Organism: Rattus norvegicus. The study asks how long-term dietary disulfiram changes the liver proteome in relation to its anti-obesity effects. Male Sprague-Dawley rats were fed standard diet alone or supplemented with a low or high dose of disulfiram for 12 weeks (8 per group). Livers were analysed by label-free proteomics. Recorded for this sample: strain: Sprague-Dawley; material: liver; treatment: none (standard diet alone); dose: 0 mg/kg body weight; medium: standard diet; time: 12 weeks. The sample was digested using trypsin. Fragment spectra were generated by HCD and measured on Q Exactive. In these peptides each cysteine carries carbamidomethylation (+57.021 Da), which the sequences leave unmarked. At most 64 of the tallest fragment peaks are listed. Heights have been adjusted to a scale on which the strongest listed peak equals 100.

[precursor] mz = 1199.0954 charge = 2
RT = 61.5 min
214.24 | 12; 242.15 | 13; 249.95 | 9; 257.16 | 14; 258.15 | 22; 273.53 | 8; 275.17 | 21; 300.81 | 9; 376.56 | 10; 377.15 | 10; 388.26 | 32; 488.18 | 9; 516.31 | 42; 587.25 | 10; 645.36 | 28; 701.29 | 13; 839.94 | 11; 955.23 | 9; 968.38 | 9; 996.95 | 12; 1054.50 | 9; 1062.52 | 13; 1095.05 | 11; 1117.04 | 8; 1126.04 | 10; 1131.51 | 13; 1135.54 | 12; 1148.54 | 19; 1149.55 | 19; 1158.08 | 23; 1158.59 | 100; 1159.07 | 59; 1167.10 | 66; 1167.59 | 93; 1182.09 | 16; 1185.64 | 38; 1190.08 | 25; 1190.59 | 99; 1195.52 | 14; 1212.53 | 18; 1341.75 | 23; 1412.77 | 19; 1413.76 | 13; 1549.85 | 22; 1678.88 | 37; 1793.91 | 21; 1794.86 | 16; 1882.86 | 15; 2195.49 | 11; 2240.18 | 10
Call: QTM(ox)QVDEHARPQTTLEQLQK, probability 99%
Modified residues: oxidation on M3
Formula: C99H165N31O36S
Theoretical neutral mass: 2396.1754 Da
Precursor error: +0.3 ppm
Protein match: Acetyl-CoA acyltransferase 2 (Acaa2, A0A0G2K642)
Position in protein: 219-238
Organism: Rattus norvegicus
Neutral mass: 2396.176 Da
Labelled peaks:
214.24 | 12 [n/a]; 242.15 | 13 [int. QL]; 249.95 | 9 [n/a]; 257.16 | 14 [y2-H2O]; 258.15 | 22 [y2-NH3]; 273.53 | 8 [n/a]; 275.17 | 21 [y2]; 300.81 | 9 [n/a]; 376.56 | 10 [n/a]; 377.15 | 10 [b3]; 388.26 | 32 [y3]; 488.18 | 9 [b4-NH3]; 516.31 | 42 [y4]; 587.25 | 10 [b5-NH3]; 645.36 | 28 [y5]; 701.29 | 13 [b6-H2O]; 839.94 | 11 [y14^2+]; 955.23 | 9 [n/a]; 968.38 | 9 [b8-NH3]; 996.95 | 12 [b17-NH3^2+]; 1054.50 | 9 [n/a]; 1062.52 | 13 [n/a]; 1095.05 | 11 [n/a]; 1117.04 | 8 [b19-H2O^2+]; 1126.04 | 10 [b19^2+]; 1131.51 | 13 [n/a]; 1135.54 | 12 [n/a]; 1148.54 | 19 [b10-CH4SO]; 1149.55 | 19 [n/a]; 1158.08 | 23 [n/a]; 1158.59 | 100 [n/a]; 1159.07 | 59 [n/a]; 1167.10 | 66 [prec-CH4SO^2+]; 1167.59 | 93 [n/a]; 1182.09 | 16 [n/a]; 1185.64 | 38 [y10]; 1190.08 | 25 [prec-H2O^2+]; 1190.59 | 99 [prec-NH3^2+]; 1195.52 | 14 [b10-NH3]; 1212.53 | 18 [b10]; 1341.75 | 23 [y11]; 1412.77 | 19 [y12]; 1413.76 | 13 [n/a]; 1549.85 | 22 [y13]; 1678.88 | 37 [y14]; 1793.91 | 21 [y15]; 1794.86 | 16 [n/a]; 1882.86 | 15 [n/a]; 2195.49 | 11 [n/a]; 2240.18 | 10 [n/a]